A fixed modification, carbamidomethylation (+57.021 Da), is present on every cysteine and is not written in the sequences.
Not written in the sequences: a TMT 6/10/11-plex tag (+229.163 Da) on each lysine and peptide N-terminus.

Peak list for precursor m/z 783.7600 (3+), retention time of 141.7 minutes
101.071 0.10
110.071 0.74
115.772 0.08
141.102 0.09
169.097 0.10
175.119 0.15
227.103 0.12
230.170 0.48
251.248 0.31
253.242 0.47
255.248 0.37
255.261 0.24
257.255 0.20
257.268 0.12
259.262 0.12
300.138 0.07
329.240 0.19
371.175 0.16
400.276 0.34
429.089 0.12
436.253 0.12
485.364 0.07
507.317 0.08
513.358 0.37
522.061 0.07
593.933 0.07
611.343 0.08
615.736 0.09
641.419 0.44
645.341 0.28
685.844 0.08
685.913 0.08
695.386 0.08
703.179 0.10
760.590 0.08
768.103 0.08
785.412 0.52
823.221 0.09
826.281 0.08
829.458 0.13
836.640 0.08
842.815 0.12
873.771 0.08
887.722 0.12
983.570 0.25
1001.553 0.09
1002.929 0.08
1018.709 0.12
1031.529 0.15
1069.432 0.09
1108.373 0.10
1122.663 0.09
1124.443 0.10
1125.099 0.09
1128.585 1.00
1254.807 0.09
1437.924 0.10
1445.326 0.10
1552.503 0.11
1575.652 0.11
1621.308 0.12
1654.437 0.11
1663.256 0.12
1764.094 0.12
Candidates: {"VAIQLNDTHPAMAIPELMR": 0.99}
Chemical formula: C100[13C]4H174N27[15N]O29S2 | Calculated mass: 2348.2547 Da | Bond coverage: 11 of 18 | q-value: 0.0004 | Organism: Cyprinodon variegatus | Observed mass: 2348.258 Da
Peak labels: 101.071 (Q immonium), 110.071 (H immonium), 175.119 (y1), 230.170 (tag ion), 300.138 (int. PAM), 329.240 (b1), 371.175 (int. PAMA), 400.276 (b2), 485.364 (a3), 513.358 (b3), 611.343 (b9++), 641.419 (b4), 645.341 (y5), 695.386 (b11++), 829.458 (y7), 983.570 (b7), 1031.529 (y9), 1128.585 (y10)

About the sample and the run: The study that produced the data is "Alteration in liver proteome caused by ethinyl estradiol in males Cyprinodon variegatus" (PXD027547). Origin (species): Cyprinodon variegatus. For digestion, trypsin was used. MS used: LTQ Orbitrap Elite.